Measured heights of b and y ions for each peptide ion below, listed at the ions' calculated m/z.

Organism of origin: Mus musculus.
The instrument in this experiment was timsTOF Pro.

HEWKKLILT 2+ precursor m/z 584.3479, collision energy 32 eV
453.188 999 (b3),
581.283 631 (b4),
587.413 358 (y5),
709.378 294 (b5),
715.508 631 (y6),
822.462 862 (b6),
901.587 116 (y7),
935.546 463 (b7),
1030.630 368 (y8)

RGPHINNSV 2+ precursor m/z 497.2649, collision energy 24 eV
311.183 759 (b3),
319.161 999 (y3),
433.204 839 (y4),
448.242 706 (b4),
561.326 653 (b5),
675.369 666 (b6),
789.411 386 (b7),
876.443 413 (b8)

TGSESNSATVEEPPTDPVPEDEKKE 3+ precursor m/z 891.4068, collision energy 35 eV
375.151 646 (b4),
535.772 999 (y9²⁺),
663.258 705 (b7),
734.295 196 (b8),
740.862 725 (y13²⁺),
874.415 98 (y7),
934.411 108 (b10),
969.963 568 (y17²⁺),
1005.481 460 (y18²⁺),
1048.997 519 (y19²⁺),
1070.536 558 (y9)

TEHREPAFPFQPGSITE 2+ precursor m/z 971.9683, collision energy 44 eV
524.258 194 (b4),
603.298 999 (y6),
653.300 250 (b5),
731.357 231 (y7),
821.390 518 (b7),
878.425 487 (y8),
968.458 306 (b8),
975.478 131 (y9)

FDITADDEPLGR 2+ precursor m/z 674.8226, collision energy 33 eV
345.224 210 (y3),
376.187 447 (b3),
442.277 70 (y4),
477.234 377 (b4),
548.271 440 (b5),
571.320 328 (y5),
686.347 531 (y6),
801.374 999 (y7),
872.411 433 (y8),
973.458 740 (y9),
1086.543 587 (y10)

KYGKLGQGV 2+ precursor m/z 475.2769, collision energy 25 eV
303.166 90 (y3),
349.187 189 (b3),
360.188 91 (y4),
473.272 177 (y5),
477.282 100 (b4),
590.366 143 (b5),
601.367 126 (y6),
647.388 86 (b6),
658.388 787 (y7),
775.446 240 (b7),
821.452 999 (y8),
832.468 81 (b8)